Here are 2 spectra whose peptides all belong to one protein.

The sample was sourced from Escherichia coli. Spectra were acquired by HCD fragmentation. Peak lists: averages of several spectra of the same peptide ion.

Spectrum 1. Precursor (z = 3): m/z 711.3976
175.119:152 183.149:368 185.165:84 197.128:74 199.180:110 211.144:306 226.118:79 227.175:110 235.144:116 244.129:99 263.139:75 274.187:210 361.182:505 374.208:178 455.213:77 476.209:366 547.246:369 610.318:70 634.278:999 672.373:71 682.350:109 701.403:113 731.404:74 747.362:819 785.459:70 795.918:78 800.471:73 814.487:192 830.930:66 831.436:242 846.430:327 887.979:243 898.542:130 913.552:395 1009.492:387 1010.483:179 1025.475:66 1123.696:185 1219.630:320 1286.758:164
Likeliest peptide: LKSLMQLVPIYVLSAN[Deamidated]GER (99%)
Fragment matches: [(175.119, "y1"), (361.182, "y3"), (476.209, "y4"), (547.246, "y5"), (634.278, "y6"), (747.362, "y7"), (846.430, "y8"), (1009.492, "y9"), (1219.630, "y11"), (610.318, "y11++"), (701.403, "b6"), (814.487, "b7"), (913.552, "b8"), (1123.696, "b10"), (1286.758, "b11"), (183.149, "internal PI-CO"), (197.128, "internal VP"), (211.144, "internal PI"), (235.144, "internal YV-CO"), (263.139, "internal YV"), (374.208, "internal PIY"), (1010.483, "y9 iso1")]

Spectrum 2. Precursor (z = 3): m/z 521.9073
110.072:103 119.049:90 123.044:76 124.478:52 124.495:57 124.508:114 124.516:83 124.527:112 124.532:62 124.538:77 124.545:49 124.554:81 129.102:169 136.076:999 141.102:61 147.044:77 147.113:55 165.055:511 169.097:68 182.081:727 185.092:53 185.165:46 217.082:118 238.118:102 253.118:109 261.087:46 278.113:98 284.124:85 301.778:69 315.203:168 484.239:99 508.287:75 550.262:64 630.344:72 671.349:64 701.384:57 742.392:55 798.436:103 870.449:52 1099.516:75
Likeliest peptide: KLEHYAQNDPDAY (99%)
Fragment matches: [(182.081, "y1"), (253.118, "y2"), (508.287, "b4"), (671.349, "b5"), (742.392, "b6"), (870.449, "b7"), (1099.516, "b9"), (550.262, "b9++"), (484.239, "b8-NH3++"), (284.124, "internal PDA"), (110.072, "immonium H"), (136.076, "immonium Y")]

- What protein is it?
  Serine/threonine kinase YeaG (yeaG, P0ACY3).

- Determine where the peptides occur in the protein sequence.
  LKSLMQLVPIYVLSANGER (123-141), KLEHYAQNDPDAY (233-245).

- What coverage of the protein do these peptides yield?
  Coverage: 32 of 644 residues, 5%.